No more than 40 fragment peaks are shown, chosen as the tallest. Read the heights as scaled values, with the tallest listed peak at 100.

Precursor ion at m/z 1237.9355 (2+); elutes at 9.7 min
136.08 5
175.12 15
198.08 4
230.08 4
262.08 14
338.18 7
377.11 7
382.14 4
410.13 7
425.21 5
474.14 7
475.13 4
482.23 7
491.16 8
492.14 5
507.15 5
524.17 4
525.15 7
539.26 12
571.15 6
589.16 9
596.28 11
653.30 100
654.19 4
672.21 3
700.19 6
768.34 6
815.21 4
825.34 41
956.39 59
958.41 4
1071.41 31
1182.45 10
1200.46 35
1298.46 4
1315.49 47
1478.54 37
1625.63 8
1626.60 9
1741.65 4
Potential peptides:
#1 GGM[+15.9949]NDDEDFYDEDMGDGGGGSYR | almost certain
Mods: oxidation on M3 | Matched intensity: 86% | Bond coverage: 17 of 22 | Order taken from the database: G1-M3, N4-D5, D6-D8
Ions assigned: 653.30 [y7] | 956.39 [y10] | 1315.49 [y13] | 825.34 [y9] | 1478.54 [y14] | 1200.46 [y12] | 1071.41 [y11] | 175.12 [y1] | 262.08 [b3] | 539.26 [y5] | 596.28 [y6] | 1182.45 [y12-H2O] | 589.16 [b6-NH3] | 1625.63 [y15] | 491.16 [b5] | 377.11 [M[+15.9949]ND internal] | 338.18 [y2] | 482.23 [y4] | 768.34 [y8] | 136.08 [imm(Y)] | 425.21 [y3] | 475.13 [DDED internal] | 1298.46 [y13-NH3] | 230.08 [ND internal] | 198.08 [b3-CH4SO]

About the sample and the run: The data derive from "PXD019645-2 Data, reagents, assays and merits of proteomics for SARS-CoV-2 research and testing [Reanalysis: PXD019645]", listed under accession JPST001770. Proteins were subjected to digestion with trypsin. Instrument | Orbitrap Fusion Lumos.